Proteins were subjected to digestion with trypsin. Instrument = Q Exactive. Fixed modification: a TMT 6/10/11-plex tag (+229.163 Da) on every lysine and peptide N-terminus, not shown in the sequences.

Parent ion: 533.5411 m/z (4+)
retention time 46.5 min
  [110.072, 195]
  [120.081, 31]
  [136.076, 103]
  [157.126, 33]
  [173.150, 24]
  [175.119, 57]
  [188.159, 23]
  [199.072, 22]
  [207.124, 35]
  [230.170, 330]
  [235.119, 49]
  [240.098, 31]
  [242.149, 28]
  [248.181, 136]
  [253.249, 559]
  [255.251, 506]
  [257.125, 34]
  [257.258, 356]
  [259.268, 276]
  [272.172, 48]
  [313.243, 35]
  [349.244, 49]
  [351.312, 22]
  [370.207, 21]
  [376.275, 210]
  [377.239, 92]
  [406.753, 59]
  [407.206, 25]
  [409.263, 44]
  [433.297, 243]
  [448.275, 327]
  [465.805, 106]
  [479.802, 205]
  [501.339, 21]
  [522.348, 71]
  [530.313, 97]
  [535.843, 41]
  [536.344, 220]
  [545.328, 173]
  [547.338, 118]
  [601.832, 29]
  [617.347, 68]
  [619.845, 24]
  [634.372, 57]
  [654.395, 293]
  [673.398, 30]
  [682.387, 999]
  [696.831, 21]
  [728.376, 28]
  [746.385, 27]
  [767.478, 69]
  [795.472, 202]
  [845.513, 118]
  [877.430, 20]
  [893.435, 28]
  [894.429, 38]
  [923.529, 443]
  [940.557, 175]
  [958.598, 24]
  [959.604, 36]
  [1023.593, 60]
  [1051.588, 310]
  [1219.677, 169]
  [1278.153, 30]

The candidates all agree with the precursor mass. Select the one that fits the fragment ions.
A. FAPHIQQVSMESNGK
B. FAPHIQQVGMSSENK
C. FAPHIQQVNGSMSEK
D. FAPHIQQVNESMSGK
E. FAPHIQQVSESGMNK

A fits best. How many b and y ions does each candidate match? 11 for A, 8 for B, 8 for C, 9 for D and 8 for E.

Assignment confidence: very strong
Fragment annotation: 110.072 imm(H), 120.081 imm(F), 207.124 int. PH-CO, 230.170 tag ion, 235.119 int. PH, 242.149 int. IQ, 257.125 int. QQ, 349.244 a(1), 370.207 int. IQQ, 376.275 y(1), 377.239 b(1), 433.297 y(2), 448.275 b(2), 530.313 y(3)-NH3, 545.328 b(3), 547.338 y(3), 617.347 y(4)-NH3, 634.372 y(4), 654.395 a(4), 682.387 b(4), 746.385 y(5)-NH3, 767.478 a(5), 795.472 b(5), 877.430 y(6)-NH3, 923.529 b(6), 1023.593 a(7), 1051.588 b(7), 1219.677 b(9)-H2O